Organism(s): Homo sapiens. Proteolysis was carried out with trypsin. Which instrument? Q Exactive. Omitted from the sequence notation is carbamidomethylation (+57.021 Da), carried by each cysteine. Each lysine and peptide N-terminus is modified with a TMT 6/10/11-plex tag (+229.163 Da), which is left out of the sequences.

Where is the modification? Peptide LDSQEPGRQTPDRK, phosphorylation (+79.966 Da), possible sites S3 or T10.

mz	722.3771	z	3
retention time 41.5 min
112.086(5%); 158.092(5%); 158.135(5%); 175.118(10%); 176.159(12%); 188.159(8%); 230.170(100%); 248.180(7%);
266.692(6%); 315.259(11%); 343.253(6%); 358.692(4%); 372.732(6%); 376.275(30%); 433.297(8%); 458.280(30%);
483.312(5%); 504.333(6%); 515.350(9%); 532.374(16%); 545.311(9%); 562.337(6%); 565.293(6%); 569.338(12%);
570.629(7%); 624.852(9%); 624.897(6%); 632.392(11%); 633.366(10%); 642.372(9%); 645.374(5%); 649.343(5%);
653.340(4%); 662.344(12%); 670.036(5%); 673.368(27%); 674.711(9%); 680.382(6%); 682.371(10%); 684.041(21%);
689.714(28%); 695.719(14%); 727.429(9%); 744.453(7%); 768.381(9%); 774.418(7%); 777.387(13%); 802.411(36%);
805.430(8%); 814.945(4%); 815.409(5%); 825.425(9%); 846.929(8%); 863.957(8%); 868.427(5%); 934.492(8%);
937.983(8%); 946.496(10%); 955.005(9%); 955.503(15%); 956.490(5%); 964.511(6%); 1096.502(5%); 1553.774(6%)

Supporting ion data: b3 at 545.311, b4 at 673.368 and b5 at 802.411. Fit: T10, not S3. T10 carries the modification: LDSQEPGRQT[Phospho]PDRK.

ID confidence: 99%
What each peak is: y1 376.28, y2 532.37, y2++ 266.69, y4 744.45, y4++ 372.73, b1 343.25, b2 458.28, b3 545.31, b4 673.37, b5 802.41, b7 956.49, y2-NH3 515.35, y4-NH3 727.43, y9-H3PO4++ 633.37, y12-H3PO4++ 805.43, b10-H3PO4++ 662.34, b12-H3PO4++ 768.38, a1 315.26, a4 645.37, a5 774.42, parent-H3PO4+++ 689.71, R-NH3 immonium 112.09, tag ion 230.17